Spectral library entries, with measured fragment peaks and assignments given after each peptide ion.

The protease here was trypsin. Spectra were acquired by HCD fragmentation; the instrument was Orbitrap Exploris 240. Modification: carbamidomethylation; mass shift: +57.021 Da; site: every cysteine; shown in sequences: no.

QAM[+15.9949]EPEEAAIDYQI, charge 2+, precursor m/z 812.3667
181.098,13
197.128,22
212.103,10
227.102,13
229.119,17
229.154,31
242.150,59 <y2-H2O>
243.134,42 <y2-NH3>
244.130,8
251.103,62
260.161,25 <y2>
277.087,12
279.097,21
292.129,32
296.126,7
300.157,19 <int. AID>
326.172,12
330.110,23 <b3-NH3>
347.141,8 <b3>
356.144,22 <int. EPE>
397.251,8
406.198,9 <y3-NH3>
407.156,14 <int. DYQ>
416.163,15
427.185,23 <int. PEEA>
440.254,7
451.682,30
455.177,17
458.167,9 <b4-H2O>
459.157,17 <b4-NH3>
476.182,17 <b4>
487.203,12
493.195,18
494.188,20
498.223,16 <int. PEEAA>
536.210,25
537.199,100
538.211,17
565.306,9
611.305,7 <int. PEEAAI>
633.304,7
634.293,15
644.364,30
666.348,7
685.250,9 <b6-NH3>
702.275,10 <b6>
726.327,17
747.387,9
794.450,7
814.299,10 <b7-NH3>
831.310,22 <b7>
845.322,6
884.343,8 <b8-H2O>
885.342,13
891.399,7
902.357,27 <b8>
955.385,13 <b9-H2O>
956.372,12 <b9-NH3>
973.393,39 <b9>
1069.467,7
1086.466,8 <b10>
1119.504,11
1183.497,11 <b11-H2O>
1201.500,12 <b11>
How sure: secure, 99%

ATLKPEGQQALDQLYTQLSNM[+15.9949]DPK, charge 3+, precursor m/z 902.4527
226.156,18 <y2-H2O>
230.115,24
242.187,16
244.094,39
244.136,17
244.165,100 <y2>
268.169,21 <b3-H2O>
279.713,11
326.233,15
357.177,22 <int. LDQ>
384.236,33
393.175,13 <int. YTQ>
400.204,14
421.742,21
428.219,16
464.146,16 <int. SNM[+15.9949]D>
477.254,32 <b9 2+>
477.762,14
478.279,15
482.221,12
512.777,40 <b10 2+>
540.246,14 <int. PEGQQ>
541.256,24
543.070,15
577.231,16
593.288,12
620.270,18 <y5>
627.271,16
643.301,17
690.861,12 <b13 2+>
707.307,50 <y6>
718.343,13 <y12-H2O 2+>
726.364,13
739.371,20
747.415,14 <b14 2+>
747.901,19
806.331,19
820.389,47 <y7>
821.380,24
825.452,17 <b8>
839.392,24
885.279,15
904.481,25
948.452,27 <y8>
953.507,17 <b9>
967.456,18
985.501,33 <y9-CH4SO>
1000.491,14
1007.511,15 <b10-NH3>
1024.540,31 <b10>
1049.514,59
1050.497,36
1052.504,19
1081.563,15
1137.632,20 <b11>
1148.559,25 <y10-CH4SO>
1212.563,42 <y10>
1213.565,51 <y10 iso1>
1214.543,16
1252.649,31 <b12>
1308.548,12
1380.725,15 <b13>
2189.469,13
How sure: secure, 99%